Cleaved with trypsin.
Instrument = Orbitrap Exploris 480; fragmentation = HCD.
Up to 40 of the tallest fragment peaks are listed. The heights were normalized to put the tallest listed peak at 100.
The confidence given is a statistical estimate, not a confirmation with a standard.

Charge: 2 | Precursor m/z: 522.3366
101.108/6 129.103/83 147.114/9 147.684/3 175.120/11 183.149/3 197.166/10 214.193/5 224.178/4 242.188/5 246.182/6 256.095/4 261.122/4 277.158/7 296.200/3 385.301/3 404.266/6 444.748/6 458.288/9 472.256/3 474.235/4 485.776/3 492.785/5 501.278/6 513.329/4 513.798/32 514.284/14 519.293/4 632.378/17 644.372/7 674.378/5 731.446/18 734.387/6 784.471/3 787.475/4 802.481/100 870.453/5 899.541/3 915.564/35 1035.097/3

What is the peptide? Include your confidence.
KIAVLDRTK
Certainty: firm
Could also be: none

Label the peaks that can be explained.
147.114 = y1; 404.266 = y3; 519.293 = y4; 632.378 = y5; 731.446 = y6; 802.481 = y7; 915.564 = y8; 458.288 = y8^2; 242.188 = b2; 129.103 = y1-H2O; 501.278 = y4-H2O; 784.471 = y7-H2O; 224.178 = b2-H2O; 296.200 = b3-NH3; 101.108 = a1; 214.193 = a2; 513.329 = p-H2O^2

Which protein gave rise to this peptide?
Pyruvate:ferredoxin oxidoreductase (DEACI_1074, A0A8S0WWS8), residues 323 to 331 (not unique: other genes encoding it, 1).